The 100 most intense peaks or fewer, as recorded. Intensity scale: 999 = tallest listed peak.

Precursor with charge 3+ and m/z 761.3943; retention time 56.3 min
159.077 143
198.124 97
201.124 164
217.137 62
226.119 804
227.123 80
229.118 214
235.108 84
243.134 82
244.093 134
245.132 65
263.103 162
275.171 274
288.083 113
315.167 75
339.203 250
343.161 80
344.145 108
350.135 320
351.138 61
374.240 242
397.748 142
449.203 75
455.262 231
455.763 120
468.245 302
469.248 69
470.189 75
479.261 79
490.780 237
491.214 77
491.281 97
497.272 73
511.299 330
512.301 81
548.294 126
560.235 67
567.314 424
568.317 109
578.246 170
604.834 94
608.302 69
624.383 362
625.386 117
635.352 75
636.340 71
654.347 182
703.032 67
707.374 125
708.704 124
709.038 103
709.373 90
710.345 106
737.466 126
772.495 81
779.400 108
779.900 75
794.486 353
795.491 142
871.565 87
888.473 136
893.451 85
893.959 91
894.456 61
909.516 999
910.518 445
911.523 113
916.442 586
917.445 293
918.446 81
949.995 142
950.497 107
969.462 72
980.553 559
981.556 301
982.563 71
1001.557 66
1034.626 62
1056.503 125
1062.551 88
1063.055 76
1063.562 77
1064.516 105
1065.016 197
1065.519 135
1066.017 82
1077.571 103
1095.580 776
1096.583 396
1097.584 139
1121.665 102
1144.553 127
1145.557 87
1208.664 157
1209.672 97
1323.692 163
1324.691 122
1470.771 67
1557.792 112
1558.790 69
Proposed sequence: GTPQIEVSFDIDAN[Deamidated]GILHVGAK, very high, 99%
Calculated mass: 2281.1590 Da
Precursor mass error: +0.9 ppm
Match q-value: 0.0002
From protein: Chaperone protein DnaK (dnaK, Q0K757)
Annotated peaks:
| m/z | ion |
|---|---|
| 275.17 | y3 |
| 374.24 | y4 |
| 511.30 | y5 |
| 624.38 | y6 |
| 737.47 | y7 |
| 794.49 | y8 |
| 397.75 | y8++ |
| 909.52 | y9 |
| 455.26 | y9++ |
| 980.55 | y10 |
| 490.78 | y10++ |
| 1095.58 | y11 |
| 548.29 | y11++ |
| 1208.66 | y12 |
| 604.83 | y12++ |
| 1323.69 | y13 |
| 1470.77 | y14 |
| 1557.79 | y15 |
| 779.40 | y15++ |
| 893.45 | y17++ |
| 950.00 | y18++ |
| 1062.55 | y20++ |
| 708.70 | y20+++ |
| 159.08 | b2 |
| 497.27 | b5 |
| 201.12 | y2-NH3 |
| 1077.57 | y11-H2O |
| 479.26 | b5-H2O |
| 608.30 | b6-H2O |
| 707.37 | b7-H2O |
| 1056.50 | b10-H2O |
| 198.12 | internal PQ-CO |
| 226.12 | internal PQ |
| 229.12 | internal EV |
| 235.11 | internal SF |
| 243.13 | internal IE |
| 244.09 | internal AN[Deamidated]G |
| 263.10 | internal FD |
| 339.20 | internal PQI |
| 344.15 | internal DID |
| 350.14 | internal SFD |
| 449.20 | internal VSFD |
| 468.25 | internal PQIE |
| 491.21 | internal FDID |
| 567.31 | internal PQIEV |
| 654.35 | internal PQIEVS |
| 227.12 | internal PQ isotope |
| 351.14 | internal SFD isotope |
| 455.76 | y9++ isotope |
| 469.25 | internal PQIE isotope |
| 491.28 | y10++ isotope |
| 512.30 | y5 isotope |
| 568.32 | internal PQIEV isotope |
| 625.39 | y6 isotope |
| 709.04 | y20+++ isotope |
| 709.37 | y20+++ 2nd isotope |
| 779.90 | y15++ isotope |
| 795.49 | y8 isotope |
| 893.96 | y17++ isotope |
| 894.46 | y17++ 2nd isotope |
| 910.52 | y9 isotope |
| 911.52 | y9 2nd isotope |
| 950.50 | y18++ isotope |
| 981.56 | y10 isotope |
| 982.56 | y10 2nd isotope |
| 1063.06 | y20++ isotope |
| 1063.56 | y20++ 2nd isotope |
| 1096.58 | y11 isotope |
| 1097.58 | y11 2nd isotope |
| 1209.67 | y12 isotope |
| 1324.69 | y13 isotope |
| 1558.79 | y15 isotope |

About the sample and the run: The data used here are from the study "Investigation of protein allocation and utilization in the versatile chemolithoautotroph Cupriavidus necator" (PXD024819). The sample is from Cupriavidus necator H16. The study asks how the chemolithoautotroph Cupriavidus necator H16 allocates its proteome across growth conditions. Cells were grown in chemostats limited by fructose, formate, succinate or ammonium, with the dilution (growth) rate raised stepwise from 0.05 to 0.25 per hour. Steady-state proteomes were quantified label-free and used to constrain a resource balance analysis model. The sample: strain: H16 (DSM 428); genome: GCA_000009285.2; material: whole cells; setting: chemostat steady state; medium: minimal medium, ammonium limitation (fructose carbon source); dilution rate: 0.20 per hour. The digesting enzyme was trypsin. The peptide ions were fragmented by HCD; the mass spectrometer was Q Exactive HF.